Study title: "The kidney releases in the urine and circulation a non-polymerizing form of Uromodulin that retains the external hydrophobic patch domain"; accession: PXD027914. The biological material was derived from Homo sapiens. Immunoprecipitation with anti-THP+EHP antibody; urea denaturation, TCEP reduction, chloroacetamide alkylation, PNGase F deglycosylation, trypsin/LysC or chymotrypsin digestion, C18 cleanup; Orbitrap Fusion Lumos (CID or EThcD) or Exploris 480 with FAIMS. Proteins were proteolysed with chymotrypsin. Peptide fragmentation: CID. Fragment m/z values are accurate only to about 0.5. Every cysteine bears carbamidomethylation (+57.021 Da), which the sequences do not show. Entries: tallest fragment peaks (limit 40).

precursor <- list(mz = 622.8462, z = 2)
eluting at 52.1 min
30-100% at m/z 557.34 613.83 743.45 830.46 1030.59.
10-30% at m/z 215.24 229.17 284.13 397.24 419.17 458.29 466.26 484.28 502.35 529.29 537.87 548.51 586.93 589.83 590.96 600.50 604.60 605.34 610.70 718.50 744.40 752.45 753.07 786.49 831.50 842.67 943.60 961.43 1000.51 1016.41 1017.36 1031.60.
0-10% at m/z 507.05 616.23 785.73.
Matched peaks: 215.24 is b(2), 284.13 is b(3)-H2O, 397.24 is b(4)-H2O, 484.28 is b(5)-H2O, 502.35 is b(5), 507.05 is b(10)^2 or y(10)-H2O^2, 557.34 is b(11)^2, 613.83 is prec-H2O^2, 743.45 is y(7), 744.40 is y(7)+i, 830.46 is y(8), 831.50 is y(8)+i, 943.60 is y(9), 1030.59 is y(10), 1031.60 is y(10)+i
Interpretation: TLSLSPGERATL
Probability: 99%
Calculated mass: 1243.6772 Da
Error: +0.5 ppm
Backbone bonds with an ion: 5 of 11
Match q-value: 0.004
Neutral mass: 1243.678 Da
Residues the ladder does not order: T1-L2, P6-T11